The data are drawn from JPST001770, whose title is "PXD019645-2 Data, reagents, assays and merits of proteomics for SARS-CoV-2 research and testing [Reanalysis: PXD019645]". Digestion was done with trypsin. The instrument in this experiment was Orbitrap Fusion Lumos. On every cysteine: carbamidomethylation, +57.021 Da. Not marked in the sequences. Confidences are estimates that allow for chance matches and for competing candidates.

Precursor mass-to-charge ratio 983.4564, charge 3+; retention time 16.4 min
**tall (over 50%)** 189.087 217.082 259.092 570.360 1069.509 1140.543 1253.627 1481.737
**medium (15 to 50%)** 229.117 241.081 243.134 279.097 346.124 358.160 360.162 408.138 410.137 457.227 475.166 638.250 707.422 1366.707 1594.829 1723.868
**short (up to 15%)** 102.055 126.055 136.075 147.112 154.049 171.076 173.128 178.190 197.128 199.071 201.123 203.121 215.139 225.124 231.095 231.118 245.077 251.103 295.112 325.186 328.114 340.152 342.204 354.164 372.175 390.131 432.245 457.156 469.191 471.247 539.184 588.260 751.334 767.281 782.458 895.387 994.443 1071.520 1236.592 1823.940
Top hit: SEEELEDYMVEIDILASCDHPNIVK
Reliability: 0.99
Other contenders: none in contention
PTMs: only the fixed ones
Calculated monoisotopic mass: 2947.3467 Da
Precursor error: +0.2 ppm
Explained intensity: 85%
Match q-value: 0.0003
Measured neutral mass: 2947.347 Da
Identified fragments:
147.112: y(1)
570.360: y(5)
707.422: y(6)
1069.509: y(9)
1140.543: y(10)
1253.627: y(11)
1366.707: y(12)
1481.737: y(13)
1594.829: y(14)
1723.868: y(15)
217.082: b(2)
346.124: b(3)
475.166: b(4)
1236.592: y(11)-NH3
199.071: b(2)-H2O
328.114: b(3)-H2O
457.156: b(4)-H2O
189.087: a(2)
201.123: int(VE-CO)
203.121: int(MV-CO)
215.139: int(EL-CO)
225.124: int(EL-H2O)
229.117: int(VE)
231.095: int(EE-CO)
231.118: int(MV)
241.081: int(EE-H2O)
243.134: int(EL)
245.077: int(ED)
251.103: int(DY-CO)
259.092: int(EE)
279.097: int(DY)
295.112: int(YM)
325.186: int(PNI)
340.152: int(LED-H2O)
342.204: int(VEI)
354.164: int(EEL-H2O)
358.160: int(LED)
372.175: int(EEL)
390.131: int(EDY-H2O)
408.138: int(EDY)
410.137: int(DYM)
457.227: int(VEID)
471.247: int(EIDI)
102.055: immonium E
136.075: immonium Y